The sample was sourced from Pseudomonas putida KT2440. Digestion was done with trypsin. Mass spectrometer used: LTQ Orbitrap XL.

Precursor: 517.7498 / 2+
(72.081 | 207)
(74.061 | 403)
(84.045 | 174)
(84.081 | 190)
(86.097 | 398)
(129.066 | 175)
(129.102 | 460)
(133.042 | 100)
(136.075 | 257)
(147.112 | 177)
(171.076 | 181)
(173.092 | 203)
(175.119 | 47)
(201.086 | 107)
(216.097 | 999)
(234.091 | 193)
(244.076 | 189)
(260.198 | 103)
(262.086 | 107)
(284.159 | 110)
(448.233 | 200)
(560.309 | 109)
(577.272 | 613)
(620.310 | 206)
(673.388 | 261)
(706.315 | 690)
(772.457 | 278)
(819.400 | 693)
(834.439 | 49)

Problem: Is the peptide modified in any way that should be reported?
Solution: Yes. Mods: carbamidomethylation on C7.

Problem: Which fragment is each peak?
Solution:
175.119 → y1+
448.233 → y3+
577.272 → y4+
706.315 → y5+
819.400 → y6+
216.097 → b2+
74.061 → a1+
84.045 → imm E-H2O
86.097 → imm L/I
133.042 → imm C(cam)

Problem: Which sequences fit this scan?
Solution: TNLEELC(+57.02)R
Match confidence: 99%